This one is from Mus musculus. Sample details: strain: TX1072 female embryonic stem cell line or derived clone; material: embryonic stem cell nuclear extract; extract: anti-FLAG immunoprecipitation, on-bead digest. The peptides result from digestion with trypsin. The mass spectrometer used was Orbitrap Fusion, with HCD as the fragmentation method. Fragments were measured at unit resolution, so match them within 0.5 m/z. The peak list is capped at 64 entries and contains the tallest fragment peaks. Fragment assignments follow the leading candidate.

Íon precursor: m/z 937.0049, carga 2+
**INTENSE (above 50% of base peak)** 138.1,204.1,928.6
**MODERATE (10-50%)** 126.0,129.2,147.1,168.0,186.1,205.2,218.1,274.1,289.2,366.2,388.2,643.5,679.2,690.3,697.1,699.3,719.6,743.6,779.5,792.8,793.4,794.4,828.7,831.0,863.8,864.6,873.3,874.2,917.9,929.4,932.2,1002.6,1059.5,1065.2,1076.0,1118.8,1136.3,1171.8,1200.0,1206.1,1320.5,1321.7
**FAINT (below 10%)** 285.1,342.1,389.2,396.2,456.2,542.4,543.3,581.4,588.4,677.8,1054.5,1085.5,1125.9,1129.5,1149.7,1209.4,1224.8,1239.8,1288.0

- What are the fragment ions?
  147.1 is y1+ +K; 218.1 is y2+ +A; 289.2 is y3+ +A; 388.2 is y4+ +V; 588.4 is y6+ +AE; 873.3 is y16++; 285.1 is b2+ +KR; 699.3 is b6+; 1085.5 is b9+ +QEE; 643.5 is b11++ +IS; 743.6 is b13++ +AE; 828.7 is b15++ +VA; 129.2 is y1-H2O+; 581.4 is b5-NH3+

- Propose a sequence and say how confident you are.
  KRLAETQEEISAEVAAK (99%)

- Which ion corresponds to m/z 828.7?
  m/z 828.7 is identified as b15++, representing the first 15 residues (KRLAETQEEISAEVA), charge 2+.